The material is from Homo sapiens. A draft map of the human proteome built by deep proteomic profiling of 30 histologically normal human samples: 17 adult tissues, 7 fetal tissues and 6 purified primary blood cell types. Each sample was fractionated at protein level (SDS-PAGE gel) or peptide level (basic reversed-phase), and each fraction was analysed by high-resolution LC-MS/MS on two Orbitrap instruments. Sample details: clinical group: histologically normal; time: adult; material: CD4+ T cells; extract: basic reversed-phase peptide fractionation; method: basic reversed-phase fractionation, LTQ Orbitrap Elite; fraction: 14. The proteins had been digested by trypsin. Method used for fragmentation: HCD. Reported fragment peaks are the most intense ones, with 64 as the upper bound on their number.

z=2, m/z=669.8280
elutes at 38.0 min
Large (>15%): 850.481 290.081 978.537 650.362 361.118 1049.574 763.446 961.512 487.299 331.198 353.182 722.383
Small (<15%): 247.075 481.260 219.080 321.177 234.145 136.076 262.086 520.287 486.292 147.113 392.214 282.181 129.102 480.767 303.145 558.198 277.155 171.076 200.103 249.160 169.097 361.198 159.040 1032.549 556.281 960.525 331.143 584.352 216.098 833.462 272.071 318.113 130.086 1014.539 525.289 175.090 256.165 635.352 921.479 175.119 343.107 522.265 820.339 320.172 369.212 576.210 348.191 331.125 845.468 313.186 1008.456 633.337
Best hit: [Carbamyl]-DMAQSIYRPSK (prob. 0.99)
Mods: carbamylation on the N-terminus; Formula: C56H91N17O19S; Calculated mass: 1337.6398 Da; Source protein: SNW domain-containing protein 1 (SNW1, Q13573); Residues: 442-452; Neutral mass: 1337.641 Da
Matched peaks:
147.113,y1
234.145,y2
331.198,y3
487.299,y4
650.362,y5
763.446,y6
850.481,y7
978.537,y8
1049.574,y9
525.289,y9^2+
159.040,b1
290.081,b2
361.118,b3
576.210,b5
1008.456,b8
129.102,y1-18
130.086,y1-17
313.186,y3-18
633.337,y5-17
960.525,y8-18
961.512,y8-17
480.767,y8-18^2+
481.260,y8-17^2+
1032.549,y9-17
272.071,b2-18
343.107,b3-18
558.198,b5-18
262.086,a2
200.103,internal AQ
216.098,internal QS
249.160,internal IY-28
277.155,internal IY
320.172,internal YR
331.143,internal MAQ
520.287,internal SIYR
136.076,immonium Y